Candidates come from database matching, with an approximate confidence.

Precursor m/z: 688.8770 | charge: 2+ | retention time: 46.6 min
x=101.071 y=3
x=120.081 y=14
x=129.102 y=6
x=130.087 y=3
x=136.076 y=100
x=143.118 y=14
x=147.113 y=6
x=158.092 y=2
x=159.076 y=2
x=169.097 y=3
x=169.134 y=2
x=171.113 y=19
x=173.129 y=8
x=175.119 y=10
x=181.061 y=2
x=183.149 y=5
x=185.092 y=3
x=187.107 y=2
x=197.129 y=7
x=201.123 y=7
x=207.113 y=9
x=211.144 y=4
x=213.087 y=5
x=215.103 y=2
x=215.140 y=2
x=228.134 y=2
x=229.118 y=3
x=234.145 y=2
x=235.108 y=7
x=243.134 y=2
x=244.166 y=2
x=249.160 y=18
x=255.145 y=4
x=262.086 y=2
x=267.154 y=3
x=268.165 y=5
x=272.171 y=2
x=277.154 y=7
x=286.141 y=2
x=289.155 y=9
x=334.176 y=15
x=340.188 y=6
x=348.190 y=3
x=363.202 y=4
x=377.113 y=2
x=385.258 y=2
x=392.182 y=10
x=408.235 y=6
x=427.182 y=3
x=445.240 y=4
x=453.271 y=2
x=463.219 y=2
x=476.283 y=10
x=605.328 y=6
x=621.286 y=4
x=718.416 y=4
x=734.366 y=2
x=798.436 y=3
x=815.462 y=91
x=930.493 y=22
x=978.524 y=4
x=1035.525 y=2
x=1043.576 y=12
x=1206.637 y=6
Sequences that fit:
* VAYLDPLELSTR [secure, 99%]
PTMs: none
Chemical formula: C62H101N15O20
Mass error: +3.4 ppm
Matched intensity: 79%
From protein: Ig-like domain-containing protein (BCAM, A0ABI7Y6U1)
Residues: 351-362
Protein's organism: Felis catus
Precursor neutral mass: 1375.739 Da
Order not fixed by the main ion series: V1-A2, S10-T11
Assigned peaks: 136.076 = imm Y; 143.118 = a2; 158.092 = y1-17; 171.113 = b2; 173.129 = internal LS-28; 175.119 = y1; 183.149 = internal PL-28; 185.092 = internal DP-28; 201.123 = internal LS; 207.113 = internal AY-28; 211.144 = internal PL; 213.087 = internal DP; 215.140 = internal LE-28; 229.118 = internal LD; 235.108 = internal AY; 243.134 = internal LE; 249.160 = internal YL-28; 277.154 = internal YL; 334.176 = b3; 340.188 = internal PLE; 348.190 = internal AYL; 363.202 = y3; 392.182 = internal YLD; 408.235 = y7^2+; 453.271 = internal PLEL; 463.219 = internal AYLD; 476.283 = y4; 605.328 = y5; 718.416 = y6; 798.436 = y7-17; 815.462 = y7; 930.493 = y8; 1043.576 = y9; 1206.637 = y10

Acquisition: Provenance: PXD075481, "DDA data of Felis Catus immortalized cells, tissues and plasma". The analysed material came from Felis catus. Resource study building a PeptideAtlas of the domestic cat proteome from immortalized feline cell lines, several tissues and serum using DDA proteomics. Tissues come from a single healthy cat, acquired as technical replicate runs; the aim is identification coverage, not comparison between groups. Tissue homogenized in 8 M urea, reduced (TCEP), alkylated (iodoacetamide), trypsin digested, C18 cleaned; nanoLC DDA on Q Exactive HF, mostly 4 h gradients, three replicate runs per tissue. Conditions of this sample: material: brain tissue; health: healthy. Proteolytic enzyme: trypsin. MS instrument: Q Exactive HF | fragmentation: HCD.